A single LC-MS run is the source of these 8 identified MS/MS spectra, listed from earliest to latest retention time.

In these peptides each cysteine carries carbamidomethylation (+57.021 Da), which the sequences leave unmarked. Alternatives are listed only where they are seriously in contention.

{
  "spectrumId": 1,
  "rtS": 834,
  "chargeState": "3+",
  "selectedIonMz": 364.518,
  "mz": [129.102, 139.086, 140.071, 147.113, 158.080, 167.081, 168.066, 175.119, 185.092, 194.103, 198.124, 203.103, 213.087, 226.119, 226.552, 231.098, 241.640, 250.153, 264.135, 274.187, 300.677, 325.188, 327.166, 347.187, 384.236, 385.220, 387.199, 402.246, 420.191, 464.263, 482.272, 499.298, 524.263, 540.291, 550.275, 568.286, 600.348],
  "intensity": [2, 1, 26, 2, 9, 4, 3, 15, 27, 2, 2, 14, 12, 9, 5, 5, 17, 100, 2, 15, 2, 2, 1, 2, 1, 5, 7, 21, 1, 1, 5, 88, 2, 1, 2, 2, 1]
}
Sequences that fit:
1. RFYTHPDR	probable, 90%
Elemental formula: C49H70N16O13
Calculated monoisotopic mass: 1090.5308 Da
Bonds covered: 3 of 7
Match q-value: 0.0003
What each peak is: {"y1": 175.12, "y3": 387.20, "b4": 568.29, "y3++": 194.10, "b4-H2O": 550.28, "y4": 524.26, "a4": 540.29}

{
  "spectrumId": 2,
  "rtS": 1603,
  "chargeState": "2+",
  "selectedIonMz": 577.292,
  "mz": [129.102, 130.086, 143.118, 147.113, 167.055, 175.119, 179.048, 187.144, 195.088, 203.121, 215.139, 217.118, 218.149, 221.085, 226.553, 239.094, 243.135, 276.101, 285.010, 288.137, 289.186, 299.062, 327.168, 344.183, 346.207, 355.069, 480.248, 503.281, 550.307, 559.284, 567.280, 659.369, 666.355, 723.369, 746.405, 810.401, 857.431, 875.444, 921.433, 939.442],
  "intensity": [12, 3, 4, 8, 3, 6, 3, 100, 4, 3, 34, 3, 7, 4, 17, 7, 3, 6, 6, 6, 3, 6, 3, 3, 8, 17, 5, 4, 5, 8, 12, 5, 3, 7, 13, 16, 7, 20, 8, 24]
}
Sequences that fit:
1. TLESGVSSM(+15.99)VK	secure, 99%
Elemental formula: C47H84N12O19S
Calculated monoisotopic mass: 1152.5696 Da
Bonds covered: 7 of 10
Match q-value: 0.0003
What each peak is: {"a2": 187.14, "b2": 215.14, "y9": 939.44, "y9-CH4SO": 875.44, "y8": 810.40, "y8-CH4SO": 746.41, "y5": 567.28, "y1-H2O": 129.10, "y1": 147.11, "y9-H2O": 921.43, "y7": 723.37, "y4": 480.25, "y7-CH4SO": 659.37, "y5-CH4SO": 503.28, "int(LE)": 243.14, "b3": 344.18, "y6": 666.36, "y1-NH3": 130.09}

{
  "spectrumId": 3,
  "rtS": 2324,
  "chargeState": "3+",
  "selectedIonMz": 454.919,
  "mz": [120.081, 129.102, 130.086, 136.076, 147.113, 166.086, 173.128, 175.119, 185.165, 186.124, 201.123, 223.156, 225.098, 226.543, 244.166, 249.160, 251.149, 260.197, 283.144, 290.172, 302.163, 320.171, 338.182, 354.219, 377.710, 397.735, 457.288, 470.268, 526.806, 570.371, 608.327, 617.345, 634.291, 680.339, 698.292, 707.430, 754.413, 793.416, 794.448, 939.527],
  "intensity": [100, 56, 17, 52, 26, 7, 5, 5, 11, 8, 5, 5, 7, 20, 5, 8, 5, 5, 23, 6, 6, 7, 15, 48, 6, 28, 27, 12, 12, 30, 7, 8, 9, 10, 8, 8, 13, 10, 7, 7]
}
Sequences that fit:
1. FYIGKHEDIIK	secure, 99%
Elemental formula: C65H99N15O17
Calculated monoisotopic mass: 1361.7343 Da
Bonds covered: 6 of 10
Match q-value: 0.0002
What each peak is: {"imm(F)": 120.08, "y1-H2O": 129.10, "imm(Y)": 136.08, "y1": 147.11, "a2": 283.14, "y1-NH3": 130.09, "y6": 754.41, "y8++": 470.27, "y9++": 526.81, "int(GK)": 186.12, "y5": 617.35, "y8": 939.53, "y6++": 377.71, "y2": 260.20}

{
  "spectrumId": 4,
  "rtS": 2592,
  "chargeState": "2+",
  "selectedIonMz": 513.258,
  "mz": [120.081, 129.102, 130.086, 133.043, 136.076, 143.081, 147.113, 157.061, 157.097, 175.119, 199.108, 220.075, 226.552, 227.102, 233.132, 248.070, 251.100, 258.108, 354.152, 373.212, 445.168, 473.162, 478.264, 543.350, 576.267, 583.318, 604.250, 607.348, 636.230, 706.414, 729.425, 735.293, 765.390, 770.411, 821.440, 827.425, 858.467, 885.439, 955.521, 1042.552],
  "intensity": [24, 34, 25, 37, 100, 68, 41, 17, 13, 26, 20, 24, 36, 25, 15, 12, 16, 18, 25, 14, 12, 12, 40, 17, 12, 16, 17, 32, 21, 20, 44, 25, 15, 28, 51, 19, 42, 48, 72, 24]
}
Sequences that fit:
1. M(+15.99)LQEFSVR	probable, 90%
Elemental formula: C44H72N12O14S
Calculated monoisotopic mass: 1024.5012 Da
Bonds covered: 2 of 7
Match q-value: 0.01
What each peak is: {"y1": 175.12, "b6-NH3": 735.29, "imm(F)": 120.08, "a2": 233.13, "y6": 765.39}

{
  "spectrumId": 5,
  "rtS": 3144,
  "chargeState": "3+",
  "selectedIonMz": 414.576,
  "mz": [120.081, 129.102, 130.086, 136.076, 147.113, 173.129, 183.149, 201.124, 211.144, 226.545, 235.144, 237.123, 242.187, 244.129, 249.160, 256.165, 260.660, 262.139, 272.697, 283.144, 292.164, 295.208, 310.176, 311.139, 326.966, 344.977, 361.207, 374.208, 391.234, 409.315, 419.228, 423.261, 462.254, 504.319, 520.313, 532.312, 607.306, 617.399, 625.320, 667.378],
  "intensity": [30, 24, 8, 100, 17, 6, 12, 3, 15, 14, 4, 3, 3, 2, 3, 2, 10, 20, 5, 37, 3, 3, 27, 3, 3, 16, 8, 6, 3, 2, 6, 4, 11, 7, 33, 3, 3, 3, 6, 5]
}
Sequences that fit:
1. LKVYIYTVDK	secure, 99%
Elemental formula: C60H96N12O16
Calculated monoisotopic mass: 1240.7067 Da
Bonds covered: 7 of 9
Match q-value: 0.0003
What each peak is: {"imm(Y)": 136.08, "y1-H2O": 129.10, "y2": 262.14, "y1": 147.11, "y4": 462.25, "y1-NH3": 130.09, "y3": 361.21, "b4": 504.32, "y5": 625.32, "b2": 242.19, "y5-H2O": 607.31, "int(KVY)": 391.23, "b5": 617.40, "y2-H2O": 244.13}

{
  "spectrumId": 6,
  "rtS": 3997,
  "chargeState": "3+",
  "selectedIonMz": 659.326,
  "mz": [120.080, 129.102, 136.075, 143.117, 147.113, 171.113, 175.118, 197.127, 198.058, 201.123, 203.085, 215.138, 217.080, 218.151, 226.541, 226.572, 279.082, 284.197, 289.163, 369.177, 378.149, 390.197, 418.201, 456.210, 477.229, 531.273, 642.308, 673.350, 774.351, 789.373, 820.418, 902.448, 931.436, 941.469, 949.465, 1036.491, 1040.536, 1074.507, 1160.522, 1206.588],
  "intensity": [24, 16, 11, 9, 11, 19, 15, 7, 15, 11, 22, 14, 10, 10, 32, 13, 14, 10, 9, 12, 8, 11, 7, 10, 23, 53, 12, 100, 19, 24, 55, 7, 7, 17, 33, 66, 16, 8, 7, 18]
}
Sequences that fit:
1. ELSKIEEMNLEEIENR	probable, 90%
Elemental formula: C82H138N22O32S
Calculated monoisotopic mass: 1974.9568 Da
Bonds covered: 5 of 15
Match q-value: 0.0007
What each peak is: {"y6": 789.37, "y1": 175.12, "a2": 215.14, "y5-H2O": 642.31, "y2": 289.16, "b9": 1074.51, "y7": 902.45, "y3": 418.20}

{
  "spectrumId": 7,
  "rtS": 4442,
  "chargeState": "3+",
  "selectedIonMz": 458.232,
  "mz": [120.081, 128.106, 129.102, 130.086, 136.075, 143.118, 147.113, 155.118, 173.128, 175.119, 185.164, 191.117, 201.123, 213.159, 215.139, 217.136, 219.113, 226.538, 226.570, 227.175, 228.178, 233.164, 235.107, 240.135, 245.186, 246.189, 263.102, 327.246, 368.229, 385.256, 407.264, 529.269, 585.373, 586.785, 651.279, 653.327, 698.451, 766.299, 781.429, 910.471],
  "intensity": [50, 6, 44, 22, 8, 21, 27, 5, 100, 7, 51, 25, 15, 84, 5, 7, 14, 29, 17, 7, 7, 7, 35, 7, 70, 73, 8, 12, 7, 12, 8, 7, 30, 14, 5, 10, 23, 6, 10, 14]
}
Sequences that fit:
1. TVDFEKMDFLK	secure, 99%
Elemental formula: C63H97N13O19S
Calculated monoisotopic mass: 1371.6744 Da
Bonds covered: 7 of 10
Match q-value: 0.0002
What each peak is: {"a2": 173.13, "imm(F)": 120.08, "y1-H2O": 129.10, "y1": 147.11, "y1-NH3": 130.09, "b2": 201.12, "y7": 910.47, "y9++": 586.79, "y6": 781.43, "y5": 653.33, "y3": 407.26, "y8++": 529.27}

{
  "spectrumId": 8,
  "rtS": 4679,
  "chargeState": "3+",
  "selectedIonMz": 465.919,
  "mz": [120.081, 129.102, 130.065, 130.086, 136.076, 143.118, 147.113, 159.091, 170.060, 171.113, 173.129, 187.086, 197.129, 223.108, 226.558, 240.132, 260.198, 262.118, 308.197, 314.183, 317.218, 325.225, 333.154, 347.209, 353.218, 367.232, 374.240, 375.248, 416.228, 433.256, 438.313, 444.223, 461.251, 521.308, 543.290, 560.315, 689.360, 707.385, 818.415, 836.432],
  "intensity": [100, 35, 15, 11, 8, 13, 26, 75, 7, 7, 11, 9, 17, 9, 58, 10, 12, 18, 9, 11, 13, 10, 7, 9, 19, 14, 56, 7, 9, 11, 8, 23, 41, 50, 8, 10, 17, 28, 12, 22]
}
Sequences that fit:
1. KANFVEWFGGLK	secure, 99%
Elemental formula: C68H98N16O16
Calculated monoisotopic mass: 1394.7347 Da
Bonds covered: 9 of 11
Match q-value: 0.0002
What each peak is: {"imm(F)": 120.08, "imm(W)": 159.09, "y4": 374.24, "y5": 521.31, "b4": 461.25, "y1-H2O": 129.10, "y6": 707.39, "y1": 147.11, "b4-NH3": 444.22, "y7": 836.43, "int(NF)": 262.12, "b6": 689.36, "y3": 317.22, "int(GL-CO)": 143.12, "y7-H2O": 818.42, "y2": 260.20, "a4": 433.26, "y1-NH3": 130.09, "b3": 314.18, "b5": 560.32, "b5-NH3": 543.29, "int(GL)": 171.11, "int(ANF)": 333.15}

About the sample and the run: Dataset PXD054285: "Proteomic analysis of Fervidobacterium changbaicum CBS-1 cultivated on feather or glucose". The analysed material came from Fervidobacterium changbaicum. Conditions of this sample: strain: CBS-1; genome: CP026721. Digest: trypsin. Tandem mass spectra were obtained on Orbitrap Exploris 480.